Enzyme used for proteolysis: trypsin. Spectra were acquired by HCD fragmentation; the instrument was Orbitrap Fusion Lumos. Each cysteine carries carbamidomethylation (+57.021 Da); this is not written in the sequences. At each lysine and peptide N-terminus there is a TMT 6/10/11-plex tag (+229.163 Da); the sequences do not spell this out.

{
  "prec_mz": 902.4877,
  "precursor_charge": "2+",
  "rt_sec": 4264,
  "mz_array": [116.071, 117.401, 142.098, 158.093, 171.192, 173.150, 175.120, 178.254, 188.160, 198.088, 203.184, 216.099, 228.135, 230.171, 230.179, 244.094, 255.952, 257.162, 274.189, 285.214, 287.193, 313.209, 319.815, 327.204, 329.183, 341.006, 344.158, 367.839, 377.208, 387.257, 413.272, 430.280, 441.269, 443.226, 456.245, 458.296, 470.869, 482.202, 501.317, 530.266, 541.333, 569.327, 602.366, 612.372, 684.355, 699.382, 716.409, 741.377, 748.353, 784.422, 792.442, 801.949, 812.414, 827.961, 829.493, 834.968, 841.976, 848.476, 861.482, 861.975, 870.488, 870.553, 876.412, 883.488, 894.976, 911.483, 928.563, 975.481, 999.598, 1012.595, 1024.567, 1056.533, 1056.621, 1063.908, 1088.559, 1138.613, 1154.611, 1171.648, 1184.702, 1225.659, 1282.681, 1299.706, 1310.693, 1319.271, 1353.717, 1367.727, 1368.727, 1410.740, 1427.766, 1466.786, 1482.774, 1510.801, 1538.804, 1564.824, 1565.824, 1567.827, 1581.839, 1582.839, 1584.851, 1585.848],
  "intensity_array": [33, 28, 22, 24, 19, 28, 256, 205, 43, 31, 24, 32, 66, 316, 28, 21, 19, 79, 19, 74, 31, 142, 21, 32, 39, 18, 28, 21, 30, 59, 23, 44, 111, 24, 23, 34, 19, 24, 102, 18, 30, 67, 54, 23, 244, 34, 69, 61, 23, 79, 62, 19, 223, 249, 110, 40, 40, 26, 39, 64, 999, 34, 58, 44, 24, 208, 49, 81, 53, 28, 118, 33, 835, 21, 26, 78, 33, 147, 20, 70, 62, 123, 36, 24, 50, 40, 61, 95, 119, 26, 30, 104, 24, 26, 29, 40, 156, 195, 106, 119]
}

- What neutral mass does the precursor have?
  M = (m/z − 1.00728) × 2 = 1802.961 Da.

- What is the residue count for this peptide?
  It contains 15 residues.

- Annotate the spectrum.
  {"y1": 175.120, "y2": 274.189, "y4": 430.280, "y5": 501.317, "y6": 602.366, "y7": 716.409, "y8": 829.493, "y9": 928.563, "y10": 999.598, "y11": 1056.621, "y12": 1171.648, "y13": 1299.706, "y14": 1427.766, "b1": 377.208, "b4": 748.353, "b6": 876.412, "b7": 975.481, "b8": 1088.559, "y1-NH3": 158.093, "y2-NH3": 257.162, "y7-NH3": 699.382, "y12-NH3": 1154.611, "y13-NH3": 1282.681, "y14-NH3": 1410.740, "b2-CH4SO": 441.269, "b3-CH4SO": 569.327, "b4-CH4SO": 684.355, "b5-CH4SO": 741.377, "b6-CH4SO": 812.414, "b7-CH4SO": 911.483, "b8-CH4SO": 1024.567, "b9-CH4SO": 1138.613, "b11-CH4SO": 1310.693, "b12-CH4SO": 1367.727, "b13-CH4SO": 1466.786, "precursor-CH4SO++": 870.488, "internal GAV": 228.135, "internal DGA": 244.094, "internal VIN": 327.204, "internal INT": 329.183, "internal NTAG": 344.158, "tag ion": 230.171, "b12-CH4SO 13C": 1368.727}

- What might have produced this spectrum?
  M[Oxidation]QQDGAVINTAGVVR
Conf.: high

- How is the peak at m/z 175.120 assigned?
  Ion y1 is the peak at m/z 175.120: the last residue (R), charge 1+.